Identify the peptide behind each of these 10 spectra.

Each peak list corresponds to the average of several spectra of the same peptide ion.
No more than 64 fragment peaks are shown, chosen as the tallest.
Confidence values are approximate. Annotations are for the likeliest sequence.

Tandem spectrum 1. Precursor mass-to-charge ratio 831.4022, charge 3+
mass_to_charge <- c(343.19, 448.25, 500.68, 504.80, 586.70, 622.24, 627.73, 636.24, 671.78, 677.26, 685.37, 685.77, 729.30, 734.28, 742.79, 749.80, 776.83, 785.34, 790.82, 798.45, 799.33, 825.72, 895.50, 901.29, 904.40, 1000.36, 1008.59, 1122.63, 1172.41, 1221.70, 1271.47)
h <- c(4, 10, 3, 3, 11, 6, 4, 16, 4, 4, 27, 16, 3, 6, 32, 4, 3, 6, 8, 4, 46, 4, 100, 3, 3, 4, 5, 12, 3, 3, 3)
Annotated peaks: [(685.37, "y5+"), (343.19, "y5++"), (798.45, "y6+ +I"), (895.50, "y7+ +P"), (448.25, "y7++"), (1008.59, "y8+ +I"), (504.80, "y8++"), (1122.63, "y9+ +N"), (1221.70, "y10+ +V"), (901.29, "b8+"), (1000.36, "b9+ +V"), (500.68, "b9++"), (1172.41, "b11+ +GD"), (586.70, "b11++"), (1271.47, "b12+ +V"), (636.24, "b12++"), (685.77, "b13++ +V"), (742.79, "b14++ +N"), (799.33, "b15++ +I"), (904.40, "b17++ +PI"), (627.73, "b12-NH3++"), (677.26, "b13-NH3++"), (734.28, "b14-NH3++"), (790.82, "b15-NH3++"), (825.72, "parent-NH3+++")]
Possible identities:
1) SC[Carbamidomethyl]HQC[Carbamidomethyl]GGNVGDVVNIPIPQWVR (good, 90%)
Mods: carbamidomethylation on C2 and carbamidomethylation on C5
Chemical formula: C106H166N34O32S2
Share of listed intensity explained: 93%
Residues whose order the peaks leave open: S1-N8, G10-D11, P18-R22

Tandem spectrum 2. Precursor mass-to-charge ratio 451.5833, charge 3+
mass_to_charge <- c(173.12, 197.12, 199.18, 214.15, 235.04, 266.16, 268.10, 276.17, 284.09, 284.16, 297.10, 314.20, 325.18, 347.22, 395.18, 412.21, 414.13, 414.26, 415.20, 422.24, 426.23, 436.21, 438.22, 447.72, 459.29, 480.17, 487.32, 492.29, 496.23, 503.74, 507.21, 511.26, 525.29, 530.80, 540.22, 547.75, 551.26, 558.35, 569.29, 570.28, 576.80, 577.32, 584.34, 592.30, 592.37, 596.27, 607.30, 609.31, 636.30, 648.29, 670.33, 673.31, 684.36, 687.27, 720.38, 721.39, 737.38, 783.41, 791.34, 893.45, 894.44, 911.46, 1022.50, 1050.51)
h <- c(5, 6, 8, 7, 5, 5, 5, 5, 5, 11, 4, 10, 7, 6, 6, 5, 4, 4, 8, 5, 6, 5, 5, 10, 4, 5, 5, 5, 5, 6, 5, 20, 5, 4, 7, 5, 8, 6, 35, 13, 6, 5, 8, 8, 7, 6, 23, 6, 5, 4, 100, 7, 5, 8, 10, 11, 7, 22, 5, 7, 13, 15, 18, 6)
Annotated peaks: [(284.16, "y2+ +HK"), (415.20, "y3+ +M"), (569.29, "y5+ +GP"), (670.33, "y6+ +T"), (783.41, "y7+ +I"), (911.46, "y8+ +Q"), (576.80, "y10++ +LQ"), (314.20, "b3+ +SLL"), (266.16, "y2-H2O+"), (893.45, "y8-H2O+"), (894.44, "y8-NH3+"), (447.72, "y8-NH3++"), (1022.50, "y9-NH3+"), (511.26, "y9-H2O++"), (173.12, "a2+")]
Possible identities:
1) SLLQQITGPMHK (firm, 99%)
Mods: none
Chemical formula: C59H101N17O17S
Share of listed intensity explained: 48%
Residues whose order the peaks leave open: S1-L2, G8-P9, H11-K12

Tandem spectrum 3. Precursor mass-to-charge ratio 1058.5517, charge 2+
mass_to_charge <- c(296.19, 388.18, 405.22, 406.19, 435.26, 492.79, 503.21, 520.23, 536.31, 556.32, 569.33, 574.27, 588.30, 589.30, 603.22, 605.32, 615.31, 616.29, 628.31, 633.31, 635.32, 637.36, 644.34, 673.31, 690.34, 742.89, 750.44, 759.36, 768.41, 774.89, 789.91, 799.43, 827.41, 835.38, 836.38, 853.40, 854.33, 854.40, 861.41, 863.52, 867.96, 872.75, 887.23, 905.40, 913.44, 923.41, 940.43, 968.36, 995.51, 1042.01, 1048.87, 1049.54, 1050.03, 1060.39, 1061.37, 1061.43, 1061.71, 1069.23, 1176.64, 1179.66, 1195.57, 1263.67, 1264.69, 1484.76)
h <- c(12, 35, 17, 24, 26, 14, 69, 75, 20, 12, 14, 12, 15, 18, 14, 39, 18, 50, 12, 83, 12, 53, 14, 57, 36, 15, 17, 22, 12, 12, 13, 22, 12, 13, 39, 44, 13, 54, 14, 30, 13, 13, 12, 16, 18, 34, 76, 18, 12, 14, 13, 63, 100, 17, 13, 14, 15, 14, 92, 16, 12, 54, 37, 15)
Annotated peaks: [(435.26, "y3+ +LFR"), (536.31, "y4+ +T"), (637.36, "y5+ +T"), (750.44, "y6+ +I"), (863.52, "y7+ +I"), (1176.64, "y10+ +PTD"), (1263.67, "y11+ +S"), (520.23, "b4+"), (633.31, "b5+ +L"), (690.34, "b6+ +G"), (853.40, "b7+ +Y"), (940.43, "b8+ +S"), (789.91, "y14-H2O++"), (388.18, "b3-NH3+"), (503.21, "b4-NH3+"), (616.29, "b5-NH3+"), (673.31, "b6-NH3+"), (835.38, "b7-H2O+"), (923.41, "b8-NH3+"), (605.32, "a5+"), (1049.54, "parent-H2O++"), (1050.03, "parent-NH3++"), (1264.69, "y11+ 13C")]
Possible identities:
1) QLYDLGYSPTDIITTLFR (firm, 99%)
Mods: none
Chemical formula: C98H150N22O30
Share of listed intensity explained: 63%
Residues whose order the peaks leave open: Q1-D4, P9-D11, L16-R18

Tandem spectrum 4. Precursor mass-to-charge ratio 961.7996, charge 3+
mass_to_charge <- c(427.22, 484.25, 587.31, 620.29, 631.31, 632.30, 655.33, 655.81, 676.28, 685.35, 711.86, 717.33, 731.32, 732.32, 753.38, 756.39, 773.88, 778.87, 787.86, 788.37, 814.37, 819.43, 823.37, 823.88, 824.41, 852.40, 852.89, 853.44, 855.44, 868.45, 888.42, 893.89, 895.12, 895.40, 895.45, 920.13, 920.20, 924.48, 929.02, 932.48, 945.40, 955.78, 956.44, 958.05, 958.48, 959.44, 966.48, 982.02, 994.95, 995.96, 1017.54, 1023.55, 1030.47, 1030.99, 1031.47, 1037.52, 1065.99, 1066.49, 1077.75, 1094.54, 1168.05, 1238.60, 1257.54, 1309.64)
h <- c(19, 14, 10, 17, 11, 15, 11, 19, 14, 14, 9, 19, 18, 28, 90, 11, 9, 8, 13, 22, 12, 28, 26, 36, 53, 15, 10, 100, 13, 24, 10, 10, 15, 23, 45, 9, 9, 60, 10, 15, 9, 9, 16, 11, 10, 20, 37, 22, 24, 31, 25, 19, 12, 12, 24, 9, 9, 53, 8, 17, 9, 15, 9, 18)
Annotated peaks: [(753.38, "y7+"), (824.41, "y8+ +A"), (895.45, "y9+ +A"), (966.48, "y10+ +A"), (1037.52, "y11+ +A"), (1094.54, "y12+ +G"), (1238.60, "y14+ +GS"), (1309.64, "y15+ +A"), (655.33, "y15++"), (711.86, "y16++ +L"), (731.32, "b14++"), (787.86, "b15++ +L"), (823.37, "b16++ +A"), (895.40, "b18++ +GS"), (959.44, "b20++ +GA"), (994.95, "b21++ +A"), (1030.47, "b22++ +A"), (1065.99, "b23++ +A"), (778.87, "b15-H2O++"), (814.37, "b16-H2O++"), (955.78, "parent-H2O+++"), (788.37, "b15++ 13C"), (823.88, "b16++ 13C")]
Possible identities:
1) SPHAGAC[Carbamidomethyl]VFGYSNLLAGSGAAAAGSYAVTR (good, 90%)
Mods: carbamidomethylation on C7
Chemical formula: C125H191N37O40S
Share of listed intensity explained: 40%
Residues whose order the peaks leave open: S1-L14, G17-S18, G24-R30

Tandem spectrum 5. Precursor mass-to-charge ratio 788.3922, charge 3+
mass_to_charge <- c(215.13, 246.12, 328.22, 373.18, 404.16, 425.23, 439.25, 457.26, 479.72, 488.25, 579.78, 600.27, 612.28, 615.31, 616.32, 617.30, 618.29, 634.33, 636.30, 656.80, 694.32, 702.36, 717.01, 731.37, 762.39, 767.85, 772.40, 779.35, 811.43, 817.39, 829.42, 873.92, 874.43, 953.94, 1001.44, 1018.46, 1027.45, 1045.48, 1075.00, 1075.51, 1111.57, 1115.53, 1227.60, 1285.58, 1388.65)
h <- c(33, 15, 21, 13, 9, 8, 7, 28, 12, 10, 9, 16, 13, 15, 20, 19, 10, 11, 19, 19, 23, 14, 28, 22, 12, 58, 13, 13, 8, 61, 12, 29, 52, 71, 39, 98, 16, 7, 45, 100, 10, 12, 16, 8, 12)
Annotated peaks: [(634.33, "y6+"), (1001.44, "y9+ +DDH"), (1227.60, "y11+ +LL"), (694.32, "y12++ +C[Carbamidomethyl]"), (767.85, "y13++ +F"), (817.39, "y14++ +V"), (873.92, "y15++ +L"), (953.94, "y16++ +C[Carbamidomethyl]"), (1018.46, "y17++ +E"), (1075.00, "y18++ +L"), (717.01, "y18+++"), (215.13, "b2+ +TL"), (328.22, "b3+ +L"), (457.26, "b4+ +E"), (616.32, "y6-H2O+"), (439.25, "b4-H2O+"), (811.43, "b7-H2O+"), (373.18, "internal C[Carbamidomethyl]LV"), (874.43, "y15++ 13C"), (1075.51, "y18++ 13C")]
Possible identities:
1) TLLEC[Carbamidomethyl]LVFC[Carbamidomethyl]LLDDHSSEALK (firm, 99%)
Mods: carbamidomethylation on C5 and carbamidomethylation on C9
Chemical formula: C103H167N25O34S2
Share of listed intensity explained: 70%
Residues whose order the peaks leave open: T1-L2, D12-H14, S15-K20

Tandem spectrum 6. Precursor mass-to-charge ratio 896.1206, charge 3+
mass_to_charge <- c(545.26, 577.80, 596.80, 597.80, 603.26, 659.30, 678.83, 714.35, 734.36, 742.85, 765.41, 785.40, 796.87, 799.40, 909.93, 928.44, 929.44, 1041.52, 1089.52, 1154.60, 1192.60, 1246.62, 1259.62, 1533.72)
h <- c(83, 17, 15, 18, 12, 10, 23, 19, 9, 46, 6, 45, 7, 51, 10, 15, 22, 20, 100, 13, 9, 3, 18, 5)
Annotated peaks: [(1089.52, "y9+"), (545.26, "y9++"), (1259.62, "y11+ +GL"), (928.44, "b8+"), (1041.52, "b9+ +L"), (1154.60, "b10+ +L"), (577.80, "b10++"), (678.83, "b12++ +SN[Deamidated]"), (714.35, "b13++ +A"), (742.85, "b14++ +G"), (799.40, "b15++ +L")]
Possible identities:
1) TQHIDLGYLLSN[Deamidated]AGLPEWSSSQIR (good, 90%)
Mods: deamidation on N12
Chemical formula: C119H184N32O39
Share of listed intensity explained: 70%
Residues whose order the peaks leave open: T1-Y8, S11-N12, P16-R24

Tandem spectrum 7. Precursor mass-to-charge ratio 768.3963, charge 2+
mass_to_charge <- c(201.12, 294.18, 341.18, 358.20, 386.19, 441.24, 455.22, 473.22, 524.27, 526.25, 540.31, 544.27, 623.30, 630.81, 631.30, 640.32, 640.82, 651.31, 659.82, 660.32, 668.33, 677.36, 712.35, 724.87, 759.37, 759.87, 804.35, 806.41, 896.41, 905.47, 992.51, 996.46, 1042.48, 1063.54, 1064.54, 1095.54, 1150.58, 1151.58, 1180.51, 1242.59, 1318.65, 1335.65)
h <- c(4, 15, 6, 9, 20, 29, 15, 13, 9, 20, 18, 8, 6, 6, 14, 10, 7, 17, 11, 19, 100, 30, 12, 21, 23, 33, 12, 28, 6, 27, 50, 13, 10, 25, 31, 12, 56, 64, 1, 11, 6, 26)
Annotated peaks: [(294.18, "y2+ +FK"), (441.24, "y3+ +F"), (540.31, "y4+ +V"), (677.36, "y5+ +H"), (806.41, "y6+ +E"), (905.47, "y7+ +V"), (992.51, "y8+ +S"), (1063.54, "y9+ +A"), (1150.58, "y10+ +S"), (1335.65, "y12+ +GQ"), (668.33, "y12++"), (724.87, "y13++ +I"), (201.12, "b2+ +SI"), (386.19, "b4+ +GQ"), (473.22, "b5+ +S"), (544.27, "b6+ +A"), (631.30, "b7+ +S"), (996.46, "b10+ +VEH"), (1095.54, "b11+ +V"), (1242.59, "b12+ +F"), (630.81, "y11-H2O++"), (1318.65, "y12-NH3+"), (659.82, "y12-NH3++"), (455.22, "b5-H2O+"), (526.25, "b6-H2O+"), (712.35, "b8-H2O+"), (358.20, "a4+"), (759.37, "parent-H2O++"), (759.87, "parent-NH3++"), (1064.54, "y9+ 13C"), (1151.58, "y10+ 13C")]
Possible identities:
1) SIGQSASVEHVFFK (firm, 99%)
Mods: none
Chemical formula: C70H106N18O21
Share of listed intensity explained: 88%
Residues whose order the peaks leave open: G3-Q4, F13-K14

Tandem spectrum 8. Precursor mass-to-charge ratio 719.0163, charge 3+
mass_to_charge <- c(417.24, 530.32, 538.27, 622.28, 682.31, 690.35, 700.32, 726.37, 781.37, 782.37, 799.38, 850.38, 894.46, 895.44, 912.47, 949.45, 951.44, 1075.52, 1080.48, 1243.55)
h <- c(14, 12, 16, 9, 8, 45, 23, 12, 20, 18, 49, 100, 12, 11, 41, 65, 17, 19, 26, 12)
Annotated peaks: [(417.24, "y3+ +LER"), (530.32, "y4+ +L"), (690.35, "y5+ +C[Carbamidomethyl]"), (850.38, "y6+ +C[Carbamidomethyl]"), (949.45, "y7+ +V"), (1080.48, "y8+ +M"), (1243.55, "y9+ +Y"), (622.28, "y9++"), (700.32, "b7+"), (799.38, "b8+ +V"), (912.47, "b9+ +I"), (1075.52, "b10+ +Y"), (682.31, "b7-H2O+"), (781.37, "b8-H2O+"), (894.46, "b9-H2O+"), (895.44, "b9-NH3+"), (782.37, "b8-H2O+ 13C")]
Possible identities:
1) SVAQQADVIYMVC[Carbamidomethyl]C[Carbamidomethyl]LLER (firm, 99%)
Mods: carbamidomethylation on C13 and carbamidomethylation on C14
Chemical formula: C91H151N25O29S3
Share of listed intensity explained: 92%
Residues whose order the peaks leave open: S1-D7, L16-R18

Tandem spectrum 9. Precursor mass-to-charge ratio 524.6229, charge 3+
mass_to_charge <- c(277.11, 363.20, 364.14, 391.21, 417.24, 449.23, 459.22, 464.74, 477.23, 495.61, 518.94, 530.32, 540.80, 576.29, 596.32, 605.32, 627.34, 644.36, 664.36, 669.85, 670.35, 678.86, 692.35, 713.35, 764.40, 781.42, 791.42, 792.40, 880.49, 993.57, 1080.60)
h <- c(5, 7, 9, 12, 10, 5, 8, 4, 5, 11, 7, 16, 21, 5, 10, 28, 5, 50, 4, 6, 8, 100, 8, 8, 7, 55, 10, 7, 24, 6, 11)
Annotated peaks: [(417.24, "y3+ +IER"), (530.32, "y4+ +L"), (644.36, "y5+ +N"), (781.42, "y6+ +H"), (391.21, "y6++"), (880.49, "y7+ +V"), (993.57, "y8+ +L"), (1080.60, "y9+ +S"), (540.80, "y9++"), (605.32, "y10++ +E"), (678.86, "y11++ +F"), (495.61, "y12+++ +K"), (363.20, "b3+ +SKF"), (692.35, "b6+ +ESL"), (791.42, "b7+ +V"), (464.74, "b8++ +H"), (627.34, "y5-NH3+"), (596.32, "y10-H2O++"), (669.85, "y11-H2O++"), (670.35, "y11-NH3++"), (664.36, "a6+"), (518.94, "parent-NH3+++"), (277.11, "internal FE"), (364.14, "internal FES"), (477.23, "internal FESL")]
Possible identities:
1) SKFESLVHNLIER (firm, 99%)
Mods: none
Chemical formula: C70H114N20O21
Share of listed intensity explained: 92%
Residues whose order the peaks leave open: I11-R13

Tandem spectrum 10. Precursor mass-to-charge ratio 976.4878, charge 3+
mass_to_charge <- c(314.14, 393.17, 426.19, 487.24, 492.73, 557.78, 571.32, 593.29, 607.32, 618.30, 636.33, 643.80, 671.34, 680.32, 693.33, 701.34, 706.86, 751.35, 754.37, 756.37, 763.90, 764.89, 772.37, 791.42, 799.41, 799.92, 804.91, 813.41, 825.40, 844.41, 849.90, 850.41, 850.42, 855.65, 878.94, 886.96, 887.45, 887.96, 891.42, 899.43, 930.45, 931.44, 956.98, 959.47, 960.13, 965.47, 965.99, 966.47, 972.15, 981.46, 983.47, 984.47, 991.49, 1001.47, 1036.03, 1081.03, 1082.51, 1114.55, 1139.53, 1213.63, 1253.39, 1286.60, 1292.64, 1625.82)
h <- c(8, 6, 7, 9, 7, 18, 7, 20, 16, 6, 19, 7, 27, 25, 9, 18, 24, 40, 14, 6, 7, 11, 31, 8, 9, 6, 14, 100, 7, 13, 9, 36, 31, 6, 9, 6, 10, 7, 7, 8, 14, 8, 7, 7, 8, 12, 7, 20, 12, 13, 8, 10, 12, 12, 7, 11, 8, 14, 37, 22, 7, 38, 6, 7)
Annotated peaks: [(393.17, "y3+ +MDK"), (593.29, "y5+ +SL"), (680.32, "y6+ +S"), (751.35, "y7+ +A"), (850.42, "y8+ +V"), (487.24, "b6+"), (701.34, "b8+ +DV"), (772.37, "b9+ +A"), (930.45, "b11+ +AS"), (1001.47, "b12+ +A"), (1114.55, "b13+ +L"), (1213.63, "b14+ +V"), (1625.82, "b19+"), (754.37, "b9-H2O+"), (825.40, "b10-H2O+"), (983.47, "b12-H2O+"), (314.14, "internal GAAN"), (931.44, "b11+ 13C")]
Possible identities:
1) SAGIASDVAASALVGAANVFGTM[Oxidation]VASSLMDK (good, 90%)
Mods: oxidation on M23
Chemical formula: C124H207N33O44S2
Share of listed intensity explained: 32%
Residues whose order the peaks leave open: S1-S6, D7-V8, A10-S11, G15-V19, F20-M23, S27-L28, M29-K31

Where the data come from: Biological source: Zea mays. Tandem mass spectra were obtained by CID.